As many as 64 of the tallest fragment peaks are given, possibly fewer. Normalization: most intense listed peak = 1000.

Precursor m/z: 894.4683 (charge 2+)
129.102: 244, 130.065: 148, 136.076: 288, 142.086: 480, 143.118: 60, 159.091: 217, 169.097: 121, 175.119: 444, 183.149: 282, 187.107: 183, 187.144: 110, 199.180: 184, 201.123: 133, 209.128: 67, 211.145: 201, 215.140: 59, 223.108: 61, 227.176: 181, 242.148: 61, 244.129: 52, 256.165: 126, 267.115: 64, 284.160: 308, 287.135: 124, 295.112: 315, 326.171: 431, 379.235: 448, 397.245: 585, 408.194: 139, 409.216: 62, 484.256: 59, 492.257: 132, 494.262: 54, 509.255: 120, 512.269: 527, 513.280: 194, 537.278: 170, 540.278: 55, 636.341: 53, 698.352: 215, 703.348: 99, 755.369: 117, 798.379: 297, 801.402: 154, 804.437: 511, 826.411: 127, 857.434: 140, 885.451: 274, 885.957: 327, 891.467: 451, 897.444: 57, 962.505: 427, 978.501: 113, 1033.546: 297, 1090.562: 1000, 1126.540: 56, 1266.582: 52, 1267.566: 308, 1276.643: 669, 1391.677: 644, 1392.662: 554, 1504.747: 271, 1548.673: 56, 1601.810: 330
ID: K[Carboxymethyl]PIDWGAASPAVQSFR
Confidence: medium
Precursor neutral mass: 1786.922 Da
Explained peaks: 1090.562: y11, 1276.643: y12, 1391.677: y13, 397.245: b3, 512.269: b4, 804.437: y7, 891.467: y8, 379.235: b3-H2O, 175.119: y1, 326.171: PID internal, 962.505: y9, 1601.810: y15, 885.957: prec-H2O++ isotope, 284.160: b2, 1033.546: y10, 183.149: PI-CO internal, 885.451: prec-H2O++, 1504.747: y14, 159.091: immonium W, 698.352: b5, 211.145: PI internal, 537.278: y4, 801.402: y15++, 826.411: b7, 256.165: a2, 287.135: GAAS internal, 169.097: PA internal, 755.369: b6, 409.216: y3, 897.444: b8, 494.262: b4-H2O, 636.341: y5

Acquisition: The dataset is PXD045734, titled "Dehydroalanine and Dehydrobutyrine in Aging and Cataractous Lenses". Organism(s): Homo sapiens. Lens regions homogenized and split into water-soluble, urea-soluble and urea-insoluble fractions; reduced, alkylated, trypsin-digested, STAGE-tip cleaned; nanoLC C18 90-min gradient, Q Exactive Plus, data-dependent HCD MS/MS. The sample: material: lens fiber cells; extract: urea-insoluble fraction; lens region: inner nucleus. For digestion, trypsin was used. Fragment ions were generated by HCD.